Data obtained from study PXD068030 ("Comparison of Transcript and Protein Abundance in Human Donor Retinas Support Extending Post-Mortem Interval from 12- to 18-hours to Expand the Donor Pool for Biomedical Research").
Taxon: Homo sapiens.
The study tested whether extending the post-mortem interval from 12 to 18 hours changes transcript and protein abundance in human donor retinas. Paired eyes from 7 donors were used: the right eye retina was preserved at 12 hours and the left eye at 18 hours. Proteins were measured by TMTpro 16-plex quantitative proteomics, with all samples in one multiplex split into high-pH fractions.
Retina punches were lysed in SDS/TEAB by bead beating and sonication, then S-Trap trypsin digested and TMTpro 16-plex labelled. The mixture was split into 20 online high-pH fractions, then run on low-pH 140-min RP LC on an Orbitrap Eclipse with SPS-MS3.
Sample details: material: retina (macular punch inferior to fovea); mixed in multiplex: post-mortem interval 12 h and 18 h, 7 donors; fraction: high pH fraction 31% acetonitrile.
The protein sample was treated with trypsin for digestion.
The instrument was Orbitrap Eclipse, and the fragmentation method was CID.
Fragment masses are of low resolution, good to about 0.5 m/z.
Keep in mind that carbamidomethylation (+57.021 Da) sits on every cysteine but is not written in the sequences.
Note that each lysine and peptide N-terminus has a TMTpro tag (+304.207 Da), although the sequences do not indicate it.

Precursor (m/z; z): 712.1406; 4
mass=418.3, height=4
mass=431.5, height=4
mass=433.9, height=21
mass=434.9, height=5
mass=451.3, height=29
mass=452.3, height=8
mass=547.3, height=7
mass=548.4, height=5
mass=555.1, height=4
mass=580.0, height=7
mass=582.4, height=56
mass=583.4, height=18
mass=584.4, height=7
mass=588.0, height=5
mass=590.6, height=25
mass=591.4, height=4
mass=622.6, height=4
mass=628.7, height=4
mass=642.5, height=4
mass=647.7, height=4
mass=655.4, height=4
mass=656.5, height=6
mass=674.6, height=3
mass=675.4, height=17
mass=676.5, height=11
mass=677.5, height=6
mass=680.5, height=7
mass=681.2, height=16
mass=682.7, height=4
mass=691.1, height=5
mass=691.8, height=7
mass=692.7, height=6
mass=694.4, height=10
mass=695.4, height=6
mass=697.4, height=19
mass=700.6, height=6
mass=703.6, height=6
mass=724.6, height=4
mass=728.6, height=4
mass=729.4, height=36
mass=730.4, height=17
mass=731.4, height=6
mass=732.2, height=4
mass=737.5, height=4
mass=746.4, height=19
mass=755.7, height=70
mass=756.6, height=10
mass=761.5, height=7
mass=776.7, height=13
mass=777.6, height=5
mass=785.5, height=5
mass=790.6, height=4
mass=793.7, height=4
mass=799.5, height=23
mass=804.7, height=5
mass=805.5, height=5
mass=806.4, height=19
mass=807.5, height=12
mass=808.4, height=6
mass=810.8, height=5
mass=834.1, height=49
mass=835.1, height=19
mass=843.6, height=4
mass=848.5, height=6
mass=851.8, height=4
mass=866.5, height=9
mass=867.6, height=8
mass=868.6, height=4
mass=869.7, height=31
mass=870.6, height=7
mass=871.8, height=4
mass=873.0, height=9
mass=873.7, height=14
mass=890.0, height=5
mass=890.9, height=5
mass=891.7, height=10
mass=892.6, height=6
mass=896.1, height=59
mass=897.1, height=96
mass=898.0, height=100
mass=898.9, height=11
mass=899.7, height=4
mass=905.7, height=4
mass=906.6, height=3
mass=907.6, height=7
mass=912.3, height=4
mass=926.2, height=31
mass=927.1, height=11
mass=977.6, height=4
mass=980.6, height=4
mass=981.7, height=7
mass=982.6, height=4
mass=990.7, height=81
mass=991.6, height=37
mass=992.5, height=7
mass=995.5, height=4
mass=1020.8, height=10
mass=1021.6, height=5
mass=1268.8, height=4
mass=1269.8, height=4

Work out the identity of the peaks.
451.3 [y1], 582.4 [y2], 729.4 [y3], 866.5 [y4], 433.9 [y4^2], 995.5 [y5], 590.6 [y7^2], 1020.8 [y12^2], 418.3 [b1], 547.3 [b2], 675.4 [b3], 806.4 [b4], 776.7 [b8^2], 834.1 [b9^2], 869.7 [b10^2], 926.2 [b11^2], 990.7 [b12^2], 755.7 [b14^3], 848.5 [y4-H2O], 452.3 [y1 M+1], 583.4 [y2 M+1], 730.4 [y3 M+1], 807.5 [b4 M+1]

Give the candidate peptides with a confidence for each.
LEQMPSKEDAIEHFMK
Confidence: 0.99
Could also be: none found

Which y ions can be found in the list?
y1, y2, y3, y4, y5, y7 and y12.

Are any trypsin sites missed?
Missed cleavage count: 1; located after K7.

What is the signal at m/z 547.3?
The peak at m/z 547.3 is the ion b2, which here means the first 2 residues (LE), charge 1+.

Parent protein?
Poly [ADP-ribose] polymerase 1 (PARP1, P09874), residues 601 to 616.